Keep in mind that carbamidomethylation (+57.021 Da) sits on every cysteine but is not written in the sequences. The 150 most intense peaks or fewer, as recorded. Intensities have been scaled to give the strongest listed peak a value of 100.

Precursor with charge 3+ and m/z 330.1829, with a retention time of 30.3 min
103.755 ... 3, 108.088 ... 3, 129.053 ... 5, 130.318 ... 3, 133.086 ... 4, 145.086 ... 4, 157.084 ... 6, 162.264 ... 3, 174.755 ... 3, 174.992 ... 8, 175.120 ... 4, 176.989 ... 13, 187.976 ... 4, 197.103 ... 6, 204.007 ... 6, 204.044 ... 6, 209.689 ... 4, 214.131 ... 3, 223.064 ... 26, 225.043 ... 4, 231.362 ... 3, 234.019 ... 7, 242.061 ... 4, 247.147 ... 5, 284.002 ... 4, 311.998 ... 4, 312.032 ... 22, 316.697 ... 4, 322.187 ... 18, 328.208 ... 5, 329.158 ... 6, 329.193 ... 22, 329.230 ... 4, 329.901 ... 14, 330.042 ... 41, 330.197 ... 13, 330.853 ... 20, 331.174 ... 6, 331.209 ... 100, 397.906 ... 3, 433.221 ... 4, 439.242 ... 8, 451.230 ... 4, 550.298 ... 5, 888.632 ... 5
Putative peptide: GRPQVEFR
Confidence in the match: 0.99
Mods: none
Precursor mass error: +1.9 ppm
Intensity explained: 11%
Cleavages seen: 5 of 7
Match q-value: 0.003
Residues whose order the peaks leave open: G1-R2, P3-Q4
Explained peaks: 175.12 y1 | 197.10 b2-NH3 | 214.13 b2 | 322.19 y2 | 433.22 y3-H2O | 439.24 b4 | 451.23 y3 | 550.30 y4

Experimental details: Species listed for the study: Homo sapiens and Mus musculus. Recorded for this sample: material: cerebrospinal fluid. Proteolytic enzyme: trypsin. Run on Q Exactive, fragmented with HCD.